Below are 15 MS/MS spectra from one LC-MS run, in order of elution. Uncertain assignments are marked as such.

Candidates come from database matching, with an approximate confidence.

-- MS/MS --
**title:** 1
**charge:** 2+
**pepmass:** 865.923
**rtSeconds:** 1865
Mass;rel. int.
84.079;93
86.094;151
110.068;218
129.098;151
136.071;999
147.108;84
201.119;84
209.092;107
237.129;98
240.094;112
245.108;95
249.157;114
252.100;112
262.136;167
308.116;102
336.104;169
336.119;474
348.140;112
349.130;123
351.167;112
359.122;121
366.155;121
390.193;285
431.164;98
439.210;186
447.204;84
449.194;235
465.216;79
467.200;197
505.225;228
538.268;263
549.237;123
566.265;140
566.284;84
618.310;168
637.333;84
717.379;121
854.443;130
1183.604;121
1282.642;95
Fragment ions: immonium K-NH3 at 84.079; immonium L/I at 86.094; y1 at 147.108; y2-NH3 at 245.108; y2 at 262.136; a3 at 308.116; b3 at 336.119; internal DGAD at 359.122; internal NNH at 366.155; y4 at 390.193; b4 at 449.194; internal NNHV at 465.216; internal TNNH at 467.200; y5 at 505.225; y6 at 618.310; y7 at 717.379; y8 at 854.443; y11 at 1183.604; y12 at 1282.642
Rank 1: DGYIVTNNHVIDGADK
Conf.: 99%
Modified residues: none | Backbone bonds with an ion: 10 of 15 | Observed mass: 1729.831 Da

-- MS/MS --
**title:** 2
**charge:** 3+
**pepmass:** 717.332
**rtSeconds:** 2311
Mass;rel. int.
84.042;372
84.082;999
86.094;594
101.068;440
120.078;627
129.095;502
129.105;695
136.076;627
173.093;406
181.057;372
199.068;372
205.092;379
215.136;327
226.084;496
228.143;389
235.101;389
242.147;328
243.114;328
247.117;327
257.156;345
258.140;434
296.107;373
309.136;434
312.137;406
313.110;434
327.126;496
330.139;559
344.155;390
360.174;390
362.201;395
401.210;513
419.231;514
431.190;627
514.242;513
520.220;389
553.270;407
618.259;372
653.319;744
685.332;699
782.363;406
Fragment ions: immonium E-H2O at 84.042; immonium K-NH3 at 84.082; immonium L/I at 86.094; immonium Q at 101.068; immonium F at 120.078; immonium Y at 136.076; y3-NH3++ at 173.093; b2-NH3 at 199.068; y2-H2O at 257.156; y2-NH3 at 258.140; b3-NH3 at 327.126; b3 at 344.155; y3 at 362.201; y4-H2O at 401.210; y6 at 653.319; y7 at 782.363
Rank 1: TNQC[Carbamidomethyl]YTLETTGVESFGSQK
Conf.: 90%
Modified residues: carbamidomethylation on C4 | Backbone bonds with an ion: 4 of 18 | Protein's organism: Helicobacter pylori | Observed mass: 2148.974 Da

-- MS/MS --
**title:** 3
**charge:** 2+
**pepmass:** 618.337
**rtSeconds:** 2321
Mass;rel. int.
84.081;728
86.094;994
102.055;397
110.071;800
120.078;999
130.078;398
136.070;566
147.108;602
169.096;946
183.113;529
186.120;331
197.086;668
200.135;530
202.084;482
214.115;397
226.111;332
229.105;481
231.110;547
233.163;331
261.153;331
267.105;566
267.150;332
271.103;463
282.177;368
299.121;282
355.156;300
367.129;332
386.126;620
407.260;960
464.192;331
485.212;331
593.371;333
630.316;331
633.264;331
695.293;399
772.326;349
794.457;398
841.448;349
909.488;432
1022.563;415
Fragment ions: immonium K-NH3 at 84.081; immonium L/I at 86.094; immonium F at 120.078; y1 at 147.108; a2 at 186.120; b2-NH3 at 197.086; b2 at 214.115; y3 at 407.260; y5 at 593.371; y7 at 794.457; y8 at 909.488; y9 at 1022.563
Rank 1: VNLDSNSVFLK
Conf.: 99%
Modified residues: none | Backbone bonds with an ion: 6 of 10 | Observed mass: 1234.659 Da

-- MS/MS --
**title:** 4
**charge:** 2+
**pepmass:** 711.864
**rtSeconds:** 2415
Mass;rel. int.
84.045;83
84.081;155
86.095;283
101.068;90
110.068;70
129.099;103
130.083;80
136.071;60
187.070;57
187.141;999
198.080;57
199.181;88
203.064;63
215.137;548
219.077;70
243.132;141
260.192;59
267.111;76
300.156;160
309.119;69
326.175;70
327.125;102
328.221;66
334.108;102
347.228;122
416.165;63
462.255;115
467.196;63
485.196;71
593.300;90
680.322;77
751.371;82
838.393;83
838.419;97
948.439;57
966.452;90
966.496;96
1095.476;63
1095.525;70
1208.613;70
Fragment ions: immonium E-H2O at 84.045; immonium K-NH3 at 84.081; immonium L/I at 86.095; y1-H2O at 129.099; y1-NH3 at 130.083; internal EG at 187.070; a2 at 187.141; internal DS at 203.064; b2 at 215.137; internal SM at 219.077; internal LE at 243.132; y2 at 260.192; internal LEG at 300.156; b3 at 328.221; internal SMD at 334.108; y3 at 347.228; y4 at 462.255; y5 at 593.300; y6 at 680.322; y7 at 751.371; y8 at 838.393; y10-H2O at 948.439; y10 at 966.452; y11 at 1095.476; y12 at 1208.613
Rank 1: TLLEGASASMDSLK
Conf.: 99%
Modified residues: none | Backbone bonds with an ion: 10 of 13 | Observed mass: 1421.713 Da

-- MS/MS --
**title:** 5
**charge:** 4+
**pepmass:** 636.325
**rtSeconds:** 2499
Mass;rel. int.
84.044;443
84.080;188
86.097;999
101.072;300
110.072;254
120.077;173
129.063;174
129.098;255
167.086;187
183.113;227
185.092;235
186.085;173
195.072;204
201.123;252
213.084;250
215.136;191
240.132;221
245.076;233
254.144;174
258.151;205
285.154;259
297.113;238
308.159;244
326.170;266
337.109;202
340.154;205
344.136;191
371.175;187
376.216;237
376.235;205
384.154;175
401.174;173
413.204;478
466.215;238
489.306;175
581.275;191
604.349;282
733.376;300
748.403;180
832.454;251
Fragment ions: immonium E-H2O at 84.044; immonium K-NH3 at 84.080; immonium L/I at 86.097; immonium Q at 101.072; b2-H2O at 213.084; y2-NH3 at 258.151; internal LNG at 285.154; b3-H2O at 326.170; internal AQNG at 371.175; y3 at 376.216; internal SAQN at 401.174; b4-H2O at 413.204; y4 at 489.306; y5 at 604.349; y6 at 733.376; y7 at 832.454
Rank 1: ETISAQNGAQGQLNGLQVEDLTQK
Conf.: 60%
Observed mass: 2541.271 Da

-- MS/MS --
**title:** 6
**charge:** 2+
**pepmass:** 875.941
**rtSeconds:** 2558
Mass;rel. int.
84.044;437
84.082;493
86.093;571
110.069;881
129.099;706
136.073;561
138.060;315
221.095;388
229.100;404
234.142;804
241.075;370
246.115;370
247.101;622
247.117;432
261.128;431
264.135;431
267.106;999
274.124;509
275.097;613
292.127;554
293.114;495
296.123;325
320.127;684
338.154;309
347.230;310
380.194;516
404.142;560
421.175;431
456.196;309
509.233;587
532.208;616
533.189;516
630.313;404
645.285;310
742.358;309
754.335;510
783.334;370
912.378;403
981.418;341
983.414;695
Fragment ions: immonium E-H2O at 84.044; immonium K-NH3 at 84.082; immonium H at 110.069; y1-H2O at 129.099; immonium Y at 136.073; y2 at 234.142; a2 at 264.135; internal HE at 267.106; b2-H2O at 274.124; b2-NH3 at 275.097; b2 at 292.127; internal YE at 293.114; y3 at 347.230; internal EIH at 380.194; b3-NH3 at 404.142; b3 at 421.175; b7-H2O++ at 456.196; internal EEIH at 509.233; b4-H2O at 532.208; b4-NH3 at 533.189; b5-H2O at 645.285; b6-NH3 at 783.334; b7-NH3 at 912.378; b8-NH3 at 983.414
Rank 1: QYEEIHEAYQILSK
Conf.: 90%
Modified residues: none | Backbone bonds with an ion: 4 of 13 | Observed mass: 1749.867 Da

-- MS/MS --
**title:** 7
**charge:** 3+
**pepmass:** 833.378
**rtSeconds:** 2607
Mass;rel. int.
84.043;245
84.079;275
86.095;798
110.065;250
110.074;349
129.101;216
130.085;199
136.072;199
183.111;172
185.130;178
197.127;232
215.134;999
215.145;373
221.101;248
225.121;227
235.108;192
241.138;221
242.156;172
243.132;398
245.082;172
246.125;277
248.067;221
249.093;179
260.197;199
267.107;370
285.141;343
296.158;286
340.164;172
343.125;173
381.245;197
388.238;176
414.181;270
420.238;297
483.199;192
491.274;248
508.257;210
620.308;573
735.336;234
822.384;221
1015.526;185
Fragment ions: immonium E-H2O at 84.043; immonium K-NH3 at 84.079; immonium L/I at 86.095; immonium H at 110.074; y1-H2O at 129.101; y1-NH3 at 130.085; internal LA at 185.130; a2 at 215.134; b2-H2O at 225.121; internal FS at 235.108; b2 at 243.132; internal DE at 245.082; internal SC[Carbamidomethyl] at 248.067; y2 at 260.197; internal EH at 267.107; b3-H2O at 296.158; internal EHF at 414.181; y3 at 420.238; y8-NH3++ at 483.199; y4 at 491.274; internal LQEH at 508.257; y5 at 620.308; y6 at 735.336; y7 at 822.384
Rank 1: ELALLQEHFSC[Carbamidomethyl]TSC[Carbamidomethyl]SDEAC[Carbamidomethyl]LK
Conf.: 90%
Modified residues: carbamidomethylation on C11, carbamidomethylation on C14 and carbamidomethylation on C19 | Backbone bonds with an ion: 7 of 20 | Protein's organism: Helicobacter pylori | Observed mass: 2497.112 Da

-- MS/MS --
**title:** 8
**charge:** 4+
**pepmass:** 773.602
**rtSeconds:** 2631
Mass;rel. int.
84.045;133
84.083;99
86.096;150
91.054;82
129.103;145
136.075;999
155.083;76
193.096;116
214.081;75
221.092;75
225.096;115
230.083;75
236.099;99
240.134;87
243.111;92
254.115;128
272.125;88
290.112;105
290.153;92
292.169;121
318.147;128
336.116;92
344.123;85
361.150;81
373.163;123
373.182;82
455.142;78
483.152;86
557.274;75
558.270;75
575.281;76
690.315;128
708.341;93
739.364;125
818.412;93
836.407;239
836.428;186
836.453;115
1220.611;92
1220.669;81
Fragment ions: immonium E-H2O at 84.045; immonium K-NH3 at 84.083; immonium L/I at 86.096; y1-H2O at 129.103; immonium Y at 136.075; internal PSS-H2O at 254.115; internal PSS at 272.125; internal PGY at 318.147; b3 at 336.116; y3-H2O at 373.163; b4 at 483.152; internal PGYKE at 575.281; internal PGYKED at 690.315; y6 at 739.364; y7-H2O at 818.412; y7 at 836.407; y11 at 1220.611
Rank 1: DGYM[Oxidation]QNGYYGSLQNYTPSSLPGYKEDK
Conf.: 60%
Observed mass: 3090.379 Da

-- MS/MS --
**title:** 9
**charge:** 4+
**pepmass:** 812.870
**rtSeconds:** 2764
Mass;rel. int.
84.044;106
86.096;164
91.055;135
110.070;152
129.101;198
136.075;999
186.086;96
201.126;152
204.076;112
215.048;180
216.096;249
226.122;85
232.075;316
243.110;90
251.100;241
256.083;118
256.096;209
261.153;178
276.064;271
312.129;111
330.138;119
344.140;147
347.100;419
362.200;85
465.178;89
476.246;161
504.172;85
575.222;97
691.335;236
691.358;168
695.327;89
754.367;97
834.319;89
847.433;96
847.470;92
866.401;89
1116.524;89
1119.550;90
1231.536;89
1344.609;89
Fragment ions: immonium Q-NH3 at 84.044; immonium L/I at 86.096; immonium H at 110.070; y1-H2O at 129.101; immonium Y at 136.075; internal GQ at 186.086; a2 at 204.076; internal SQ at 216.096; b2 at 232.075; internal QN at 243.110; internal YS at 251.100; y2 at 261.153; internal C[Carbamidomethyl]D at 276.064; internal SQN-H2O at 312.129; internal SQN at 330.138; internal DLD at 344.140; b3 at 347.100; y3 at 362.200; y4 at 476.246; internal C[Carbamidomethyl]DLD at 504.172; b5 at 575.222; y6 at 691.335; y8 at 847.433; y11 at 1119.550
Rank 1: AC[Carbamidomethyl]DLDYSNGC[Carbamidomethyl]HLLGNLYYSGQGVSQNTNK
Conf.: 90%
Modified residues: carbamidomethylation on C2 and carbamidomethylation on C10 | Backbone bonds with an ion: 9 of 28 | Observed mass: 3247.451 Da

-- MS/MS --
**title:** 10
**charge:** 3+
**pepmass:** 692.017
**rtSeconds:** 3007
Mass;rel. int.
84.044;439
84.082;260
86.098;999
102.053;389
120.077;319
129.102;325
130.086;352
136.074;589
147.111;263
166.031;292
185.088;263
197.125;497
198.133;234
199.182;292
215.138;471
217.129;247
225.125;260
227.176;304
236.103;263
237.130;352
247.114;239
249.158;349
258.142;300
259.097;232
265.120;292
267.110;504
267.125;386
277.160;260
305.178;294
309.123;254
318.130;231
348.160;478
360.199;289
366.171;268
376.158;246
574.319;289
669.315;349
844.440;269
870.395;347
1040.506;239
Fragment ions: immonium E-H2O at 84.044; immonium K-NH3 at 84.082; immonium L/I at 86.098; y1-H2O at 129.102; y1-NH3 at 130.086; immonium Y at 136.074; y1 at 147.111; y2-H2O at 258.142; internal SET at 318.130; b3-H2O at 348.160; b3 at 366.171; b5-H2O at 574.319; y5 at 669.315; y7 at 870.395; y9 at 1040.506
Rank 1: TTYLLLEEAGINSETYEK
Conf.: 90%
Modified residues: none | Backbone bonds with an ion: 5 of 17 | Observed mass: 2073.029 Da

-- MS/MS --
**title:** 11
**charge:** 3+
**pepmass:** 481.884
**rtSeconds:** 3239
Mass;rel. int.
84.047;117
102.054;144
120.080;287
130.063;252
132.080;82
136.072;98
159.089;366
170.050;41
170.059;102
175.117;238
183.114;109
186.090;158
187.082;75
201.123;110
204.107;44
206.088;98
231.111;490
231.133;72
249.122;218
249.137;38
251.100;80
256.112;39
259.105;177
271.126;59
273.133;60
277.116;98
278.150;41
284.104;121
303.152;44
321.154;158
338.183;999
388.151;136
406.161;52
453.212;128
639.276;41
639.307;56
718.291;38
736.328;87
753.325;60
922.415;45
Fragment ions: immonium E-H2O at 84.047; a1 at 102.054; immonium F at 120.080; immonium Y at 136.072; immonium W at 159.089; y1 at 175.117; a2 at 249.122; b2-H2O at 259.105; b2 at 277.116; y2-NH3 at 321.154; y2 at 338.183; b3-H2O at 388.151; b3 at 406.161; y3 at 453.212; y4 at 639.276; y5-NH3 at 736.328; y5 at 753.325; y6-NH3 at 922.415
Rank 1: EFEVWNWDYR
Conf.: 99%
Modified residues: none | Backbone bonds with an ion: 7 of 9 | Protein's organism: Helicobacter pylori | Observed mass: 1442.630 Da

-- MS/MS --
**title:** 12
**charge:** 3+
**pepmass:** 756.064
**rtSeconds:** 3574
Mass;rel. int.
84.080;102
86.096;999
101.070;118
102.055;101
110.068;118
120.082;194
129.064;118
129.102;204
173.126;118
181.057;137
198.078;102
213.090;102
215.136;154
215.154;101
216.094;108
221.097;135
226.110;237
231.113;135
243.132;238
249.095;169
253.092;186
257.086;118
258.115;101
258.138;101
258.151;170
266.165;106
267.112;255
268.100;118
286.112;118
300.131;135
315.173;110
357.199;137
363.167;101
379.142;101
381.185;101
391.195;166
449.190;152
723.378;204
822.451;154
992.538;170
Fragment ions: immonium K-NH3 at 84.080; immonium L/I at 86.096; immonium Q at 101.070; immonium E at 102.055; immonium F at 120.082; y1-H2O at 129.102; y2-H2O at 258.138; internal SQF at 363.167; y3 at 391.195; y6 at 723.378; y7 at 822.451; y9 at 992.538
Rank 1: [Gln->pyro-Glu]-QALLESSQFSSLGLVGFKDEK
Conf.: 60%
Observed mass: 2265.170 Da

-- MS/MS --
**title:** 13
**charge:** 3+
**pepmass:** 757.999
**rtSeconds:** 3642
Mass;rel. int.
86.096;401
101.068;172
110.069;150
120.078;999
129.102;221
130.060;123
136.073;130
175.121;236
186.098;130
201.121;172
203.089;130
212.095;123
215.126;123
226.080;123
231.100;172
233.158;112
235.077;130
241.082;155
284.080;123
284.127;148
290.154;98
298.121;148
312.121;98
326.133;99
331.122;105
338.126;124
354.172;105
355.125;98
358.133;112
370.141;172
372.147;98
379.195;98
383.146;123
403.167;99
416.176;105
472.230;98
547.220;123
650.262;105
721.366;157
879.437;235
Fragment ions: immonium L/I at 86.096; immonium Y at 136.073; y1 at 175.121; y2 at 290.154; y6 at 721.366; y8 at 879.437
Rank 1: M[Oxidation]EENYDAFFTEASGFLNDR
Conf.: 40%
Next best: M[Oxidation]QENYDAFFTEASGFLNDR with an M+1 precursor (prob. 15%)
More than one sequence is compatible with the scan.
Observed mass: 2270.975 Da

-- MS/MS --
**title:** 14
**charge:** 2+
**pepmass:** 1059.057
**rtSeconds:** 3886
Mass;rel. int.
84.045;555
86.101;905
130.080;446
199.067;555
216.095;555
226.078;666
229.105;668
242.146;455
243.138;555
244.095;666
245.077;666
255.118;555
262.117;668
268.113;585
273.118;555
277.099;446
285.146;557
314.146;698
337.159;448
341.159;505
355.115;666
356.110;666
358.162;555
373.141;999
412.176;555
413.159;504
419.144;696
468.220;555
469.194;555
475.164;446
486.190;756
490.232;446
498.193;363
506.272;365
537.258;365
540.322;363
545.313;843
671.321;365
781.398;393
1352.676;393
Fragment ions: immonium E-H2O at 84.045; a2 at 216.095; b2-H2O at 226.078; internal AVA at 242.146; b2 at 244.095; internal NSA at 273.118; b3-H2O at 355.115; b3-NH3 at 356.110; internal DEL at 358.162; b3 at 373.141; b4-H2O at 468.220; b4-NH3 at 469.194; y5 at 545.313
Rank 1: QDELLLEAFNSAVAANIGNK
Conf.: 60%
Observed mass: 2116.099 Da

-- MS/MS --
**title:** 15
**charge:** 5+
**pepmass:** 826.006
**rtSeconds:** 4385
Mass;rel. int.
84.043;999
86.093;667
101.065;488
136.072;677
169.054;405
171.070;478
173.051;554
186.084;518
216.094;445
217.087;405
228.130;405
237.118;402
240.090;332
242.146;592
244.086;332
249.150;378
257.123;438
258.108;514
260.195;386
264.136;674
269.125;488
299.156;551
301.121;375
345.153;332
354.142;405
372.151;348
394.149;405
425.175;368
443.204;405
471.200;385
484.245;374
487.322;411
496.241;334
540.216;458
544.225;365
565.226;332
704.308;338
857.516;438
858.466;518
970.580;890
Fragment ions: immonium Q-NH3 at 84.043; b2 at 173.051; y2 at 260.195; b6-H2O at 471.200; y4 at 487.322; b9 at 704.308; y8 at 857.516; y9 at 970.580
Rank 1: DGTSGASGATGSNGQTYSQNAIQYLQDQQNILNNAANLLK
Conf.: 60%
Observed mass: 4124.994 Da

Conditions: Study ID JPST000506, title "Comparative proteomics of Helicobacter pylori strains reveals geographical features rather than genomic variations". Bacterial cell lysates digested with trypsin, with phosphopeptide analysis; LC-MS/MS on Q Exactive and TripleTOF 5600 instruments. The protease here was trypsin.